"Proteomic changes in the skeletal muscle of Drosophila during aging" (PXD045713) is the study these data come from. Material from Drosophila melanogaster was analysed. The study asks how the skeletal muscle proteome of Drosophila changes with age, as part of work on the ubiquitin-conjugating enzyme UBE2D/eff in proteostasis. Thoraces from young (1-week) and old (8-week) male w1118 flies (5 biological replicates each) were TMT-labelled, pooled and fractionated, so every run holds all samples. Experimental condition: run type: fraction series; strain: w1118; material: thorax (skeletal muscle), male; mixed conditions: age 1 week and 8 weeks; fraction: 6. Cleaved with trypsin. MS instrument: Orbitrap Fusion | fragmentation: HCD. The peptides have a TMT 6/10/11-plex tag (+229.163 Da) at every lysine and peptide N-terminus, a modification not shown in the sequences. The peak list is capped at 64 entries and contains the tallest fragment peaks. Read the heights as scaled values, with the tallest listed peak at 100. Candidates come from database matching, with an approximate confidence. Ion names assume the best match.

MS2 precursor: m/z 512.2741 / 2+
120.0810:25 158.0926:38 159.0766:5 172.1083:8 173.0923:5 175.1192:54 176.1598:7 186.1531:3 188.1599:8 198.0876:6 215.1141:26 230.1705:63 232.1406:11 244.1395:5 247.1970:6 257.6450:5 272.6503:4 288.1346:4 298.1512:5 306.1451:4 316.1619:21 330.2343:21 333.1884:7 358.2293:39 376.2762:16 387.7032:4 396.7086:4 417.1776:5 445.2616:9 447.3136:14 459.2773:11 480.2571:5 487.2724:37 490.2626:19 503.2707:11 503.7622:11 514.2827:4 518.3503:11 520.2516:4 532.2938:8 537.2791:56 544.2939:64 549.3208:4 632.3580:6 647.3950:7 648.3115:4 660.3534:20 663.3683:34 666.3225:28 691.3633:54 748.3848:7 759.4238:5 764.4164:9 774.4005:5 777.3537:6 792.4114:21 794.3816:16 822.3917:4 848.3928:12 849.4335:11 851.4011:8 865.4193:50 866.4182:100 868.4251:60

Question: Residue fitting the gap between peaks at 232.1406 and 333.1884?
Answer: Subtraction gives 101.0478, which matches the residue mass of threonine (T) (101.0477).

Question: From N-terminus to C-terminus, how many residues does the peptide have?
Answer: Residue count: 7.

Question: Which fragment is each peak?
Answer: 175.1192: y1, 232.1406: y2, 333.1884: y3, 480.2571: y4, 537.2791: y5, 666.3225: y6, 358.2293: b1, 487.2724: b2, 544.2939: b3, 691.3633: b4, 792.4114: b5, 849.4335: b6, 158.0926: y1-NH3, 215.1141: y2-NH3, 316.1619: y3-NH3, 520.2516: y5-NH3, 648.3115: y6-H2O, 774.4005: b5-H2O, 330.2343: a1, 459.2773: a2, 663.3683: a4, 764.4164: a5, 503.2707: parent-H2O++, 503.7622: parent-NH3++, 159.0766: TG internal, 288.1346: GFT-H2O internal, 306.1451: GFT internal, 120.0810: immonium F, 230.1705: intact tag

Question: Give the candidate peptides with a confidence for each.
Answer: QEGFTGR (0.99)

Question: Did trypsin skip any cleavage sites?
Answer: Missed cleavages: none.